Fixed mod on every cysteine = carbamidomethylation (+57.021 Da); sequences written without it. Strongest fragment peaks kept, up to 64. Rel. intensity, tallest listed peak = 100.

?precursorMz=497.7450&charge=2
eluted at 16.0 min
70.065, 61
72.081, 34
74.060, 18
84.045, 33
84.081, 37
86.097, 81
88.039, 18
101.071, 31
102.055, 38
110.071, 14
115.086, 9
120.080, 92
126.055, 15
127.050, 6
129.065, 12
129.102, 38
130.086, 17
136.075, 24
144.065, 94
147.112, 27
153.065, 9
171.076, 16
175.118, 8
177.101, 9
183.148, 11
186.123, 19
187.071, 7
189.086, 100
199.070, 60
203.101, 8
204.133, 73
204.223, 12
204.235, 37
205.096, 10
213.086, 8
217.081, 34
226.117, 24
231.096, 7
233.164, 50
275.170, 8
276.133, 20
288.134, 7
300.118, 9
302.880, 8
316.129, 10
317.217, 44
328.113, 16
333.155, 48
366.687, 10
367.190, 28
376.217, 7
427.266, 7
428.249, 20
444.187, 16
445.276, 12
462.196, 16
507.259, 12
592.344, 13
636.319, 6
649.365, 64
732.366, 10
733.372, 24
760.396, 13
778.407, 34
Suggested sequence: DTEGFQIGK - very strong
PTMs: none
Theoretical neutral mass: 993.4767 Da
Precursor mass error: -1.3 ppm
Intensity explained: 64%
Cleavages seen: 7 of 8
Protein match: Short/branched chain specific acyl-CoA dehydrogenase, mitochondrial (Acadsb, Q9DBL1)
Residues: 240-248
Organism: Mus musculus
Precursor neutral mass: 993.475 Da
Peaks accounted for: 189.086 -> a2 | 120.080 -> imm(F) | 86.097 -> imm(L/I) | 204.133 -> y2 | 649.365 -> y6 | 199.070 -> b2-H2O | 333.155 -> internal GFQ | 317.217 -> y3 | 102.055 -> imm(E) | 129.102 -> y1-H2O | 84.081 -> imm(K-NH3) | 778.407 -> y7 | 217.081 -> b2 | 84.045 -> imm(E-H2O) | 101.071 -> imm(Q) | 147.112 -> y1 | 428.249 -> y4-NH3 | 276.133 -> internal FQ | 186.123 -> y2-H2O | 74.060 -> imm(T) | 88.039 -> a1 | 130.086 -> y1-NH3 | 328.113 -> b3-H2O | 462.196 -> internal EGFQ | 760.396 -> y7-H2O | 592.344 -> y5 | 445.276 -> y4 | 205.096 -> internal GF | 177.101 -> internal GF-CO | 203.101 -> internal TE-CO | 213.086 -> internal TE-H2O | 231.096 -> internal TE | 427.266 -> y4-H2O | 187.071 -> internal EG
Likely interfering peptide: FIPQMTAGK (2+), giving 275.170 -> y3 | 376.217 -> y4 | 507.259 -> y5 | 732.366 -> y7

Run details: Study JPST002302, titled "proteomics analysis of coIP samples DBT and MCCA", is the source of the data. Organism(s): Mus musculus. Sample conditions: genotype: wild type; treatment: anti-MCCA antibody pull-down. Protease used: trypsin. Instrument used: Q Exactive. Fragmentation used: HCD.